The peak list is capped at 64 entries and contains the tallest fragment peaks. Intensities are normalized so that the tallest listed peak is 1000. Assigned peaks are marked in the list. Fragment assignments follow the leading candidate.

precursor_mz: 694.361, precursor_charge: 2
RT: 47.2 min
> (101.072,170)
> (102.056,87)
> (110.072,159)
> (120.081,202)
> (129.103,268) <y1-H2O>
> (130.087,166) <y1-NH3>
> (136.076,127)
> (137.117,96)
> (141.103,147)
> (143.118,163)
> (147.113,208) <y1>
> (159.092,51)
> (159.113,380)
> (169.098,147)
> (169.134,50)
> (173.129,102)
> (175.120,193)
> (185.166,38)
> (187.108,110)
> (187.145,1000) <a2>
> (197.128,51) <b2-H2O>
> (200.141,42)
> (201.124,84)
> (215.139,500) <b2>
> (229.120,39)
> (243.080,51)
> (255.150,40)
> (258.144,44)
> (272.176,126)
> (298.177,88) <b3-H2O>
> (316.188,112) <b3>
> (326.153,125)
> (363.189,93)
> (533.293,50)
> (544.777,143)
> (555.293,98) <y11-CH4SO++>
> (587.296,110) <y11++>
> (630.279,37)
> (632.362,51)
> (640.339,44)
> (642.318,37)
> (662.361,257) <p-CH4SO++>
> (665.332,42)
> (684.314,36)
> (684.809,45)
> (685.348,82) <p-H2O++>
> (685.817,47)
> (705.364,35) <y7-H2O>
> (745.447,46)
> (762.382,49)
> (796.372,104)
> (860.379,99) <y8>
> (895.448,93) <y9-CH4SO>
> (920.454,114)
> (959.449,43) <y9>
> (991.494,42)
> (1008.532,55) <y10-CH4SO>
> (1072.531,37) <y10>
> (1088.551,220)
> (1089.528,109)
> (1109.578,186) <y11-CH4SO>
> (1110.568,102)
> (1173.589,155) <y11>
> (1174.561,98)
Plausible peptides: {"TLTIVDTGIGM[Oxidation]TK with a sodium ion in place of a proton (+21.982 Da); the site is not settled": "20%", "TLTLVDTGIGM[Oxidation]TK with a sodium ion in place of a proton (+21.982 Da); the site is not settled": "20%"}
The sequence fits with Ile and with Leu.
Neutral mass: 1386.707 Da

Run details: The sample: organism: Homo sapiens; hepatitis C virus; strain: Huh7.5; material: cell lysate streptavidin pull-down; extract: biotinylated proteins, streptavidin enrichment, in-gel trypsin digest. The sample was digested using trypsin. Fragmentation by HCD; spectra measured on Q Exactive.